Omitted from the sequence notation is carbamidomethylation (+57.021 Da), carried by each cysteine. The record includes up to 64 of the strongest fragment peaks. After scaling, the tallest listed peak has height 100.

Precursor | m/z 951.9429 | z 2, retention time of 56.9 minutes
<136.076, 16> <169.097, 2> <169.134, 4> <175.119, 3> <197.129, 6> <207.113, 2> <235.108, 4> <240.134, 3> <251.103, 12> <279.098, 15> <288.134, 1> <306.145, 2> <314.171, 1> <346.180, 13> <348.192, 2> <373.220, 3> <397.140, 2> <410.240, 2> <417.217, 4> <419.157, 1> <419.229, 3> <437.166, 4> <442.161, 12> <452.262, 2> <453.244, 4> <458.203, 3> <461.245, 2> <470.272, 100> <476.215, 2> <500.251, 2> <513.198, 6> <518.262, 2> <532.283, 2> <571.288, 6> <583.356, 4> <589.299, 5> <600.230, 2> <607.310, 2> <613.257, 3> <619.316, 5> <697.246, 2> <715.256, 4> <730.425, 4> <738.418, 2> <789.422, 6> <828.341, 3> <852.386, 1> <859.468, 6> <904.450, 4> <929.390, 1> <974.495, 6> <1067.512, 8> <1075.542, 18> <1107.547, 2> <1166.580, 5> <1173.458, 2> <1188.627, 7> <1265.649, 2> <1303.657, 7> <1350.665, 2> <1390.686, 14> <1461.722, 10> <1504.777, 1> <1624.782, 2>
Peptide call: DYYASDITDEFIPPTR (confidence 99%)
PTMs: none
Elemental formula: C86H123N19O30
Precursor mass error: +1.5 ppm
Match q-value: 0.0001
Taxon: Synechocystis sp.
Measured neutral mass: 1901.871 Da
Residues the ladder does not order: D1-Y2, P14-T15
Peak identities: 175.119 y1, 373.220 y3, 470.272 y4, 583.356 y5, 730.425 y6, 859.468 y7, 974.495 y8, 1075.542 y9, 1188.627 y10, 1303.657 y11, 1390.686 y12, 1461.722 y13, 1624.782 y14, 279.098 b2, 442.161 b3, 513.198 b4, 600.230 b5, 715.256 b6, 828.341 b7, 929.390 b8, 1173.458 b10, 452.262 y4-H2O, 453.244 y4-NH3, 697.246 b6-H2O, 251.103 a2, 207.113 int(YA-CO), 235.108 int(YA), 437.166 int(YASD), 136.076 imm(Y)

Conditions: Organism: Synechocystis sp. PCC 6803 substr. GT-I. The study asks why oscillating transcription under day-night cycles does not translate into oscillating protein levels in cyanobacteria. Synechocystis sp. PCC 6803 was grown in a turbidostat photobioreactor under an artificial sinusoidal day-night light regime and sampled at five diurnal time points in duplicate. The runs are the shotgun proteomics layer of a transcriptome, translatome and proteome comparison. The sample: strain: PCC 6803 substrain GT-I; material: cells; medium: BG-11; setting: turbidostat photobioreactor, artificial day-night light regime, 7% CO2. Digestion of the proteins employed trypsin. Fragment spectra were generated by HCD and measured on Q Exactive HF.